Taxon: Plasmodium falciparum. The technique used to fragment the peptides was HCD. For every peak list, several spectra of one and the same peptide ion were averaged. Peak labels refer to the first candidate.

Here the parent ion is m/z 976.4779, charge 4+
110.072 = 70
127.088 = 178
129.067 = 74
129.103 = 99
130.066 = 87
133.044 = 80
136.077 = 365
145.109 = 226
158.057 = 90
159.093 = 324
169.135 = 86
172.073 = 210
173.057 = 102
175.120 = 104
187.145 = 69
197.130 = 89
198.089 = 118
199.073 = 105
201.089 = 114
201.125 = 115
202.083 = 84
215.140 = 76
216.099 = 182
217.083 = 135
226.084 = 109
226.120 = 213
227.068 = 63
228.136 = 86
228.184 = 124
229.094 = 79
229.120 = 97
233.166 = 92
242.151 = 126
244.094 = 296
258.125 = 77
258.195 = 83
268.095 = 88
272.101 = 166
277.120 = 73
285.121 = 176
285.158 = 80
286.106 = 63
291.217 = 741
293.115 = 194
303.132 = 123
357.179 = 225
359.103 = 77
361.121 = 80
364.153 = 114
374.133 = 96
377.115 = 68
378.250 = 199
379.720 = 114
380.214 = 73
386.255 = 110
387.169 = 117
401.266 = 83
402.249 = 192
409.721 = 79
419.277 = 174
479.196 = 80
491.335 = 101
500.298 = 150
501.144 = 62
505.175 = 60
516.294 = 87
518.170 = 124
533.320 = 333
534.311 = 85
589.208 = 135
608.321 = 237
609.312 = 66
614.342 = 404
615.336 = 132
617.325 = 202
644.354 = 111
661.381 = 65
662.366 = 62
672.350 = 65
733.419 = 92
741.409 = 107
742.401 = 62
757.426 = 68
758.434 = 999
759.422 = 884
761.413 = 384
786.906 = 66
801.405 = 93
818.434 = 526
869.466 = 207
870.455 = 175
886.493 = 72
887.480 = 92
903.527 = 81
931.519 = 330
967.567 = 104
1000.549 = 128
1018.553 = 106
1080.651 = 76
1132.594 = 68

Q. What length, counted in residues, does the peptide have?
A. The peptide is 30 residues long.

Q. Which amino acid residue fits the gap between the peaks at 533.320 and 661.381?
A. The residue mass of glutamine (Q) is 128.059, which matches the gap of 128.061.

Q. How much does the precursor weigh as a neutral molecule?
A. Result 3901.882 Da; calc: (m/z − 1.00728) × 4.

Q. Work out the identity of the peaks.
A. y1 +K(itraq4) 291.217 | y2 +Q 419.277 | y3 +N 533.320 | y4 +Q 661.381 | y5 +P 758.434 | y5^2 379.720 | y6 +Q 886.493 | b1 +(itraq4)-I 258.195 | b2 +Q 386.255 | b3 +N 500.298 | b4 +N 614.342 | b5 +F 761.413 | b6 +G 818.434 | b7 +L 931.519 | b8 +S 1018.553 | b9 +N 1132.594 | y2-H2O 401.266 | y2-NH3 402.249 | y3-NH3 516.294 | y4-NH3 644.354 | y5-NH3 741.409 | y6-NH3 869.466 | b6-NH3 801.405 | b8-H2O 1000.549 | a5 733.419 | a7 903.527 | internal TL-CO 187.145 | internal TL-H2O 197.130 | internal NT-H2O 198.089 | internal SE-H2O 199.073 | internal AE 201.089 | internal LS 201.125 | internal SN 202.083 | internal TL 215.140 | internal NT 216.099 | internal SE 217.083 | internal QP 226.120 | internal NN 229.094 | internal DI 229.120 | internal LQ 242.151 | internal QD 244.094 | internal WA 258.125 | internal EF 277.120 | internal SNT-H2O 285.121 | internal YE 293.115 | internal SNT 303.132 | internal LQD 357.179 | internal EC(cam)S-H2O 359.103 | internal AEC(cam) 361.121 | internal SEF 364.153 | internal EC(cam)S 377.115 | internal EWA 387.169 | internal YEW 479.196 | imm(C(cam)) 133.044 | imm(Y) 136.077 | imm(W) 159.093 | tag ion 145.109 | b4 isotope 615.336 | y5-NH3 isotope 742.401 | y6-NH3 isotope 870.455

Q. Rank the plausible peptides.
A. (itraq4)-IQNNFGLSNTLQDIYEWAEC(cam)SEFLQPQNQK(itraq4)
P(correct): 99%

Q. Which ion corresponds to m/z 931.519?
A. m/z 931.519 is due to b7, that is, the first 7 residues (IQNNFGL), charge 1+.

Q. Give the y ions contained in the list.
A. y1, y2, y3, y4, y5 and y6.

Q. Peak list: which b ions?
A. b1, b2, b3, b4, b5, b6, b7, b8 and b9.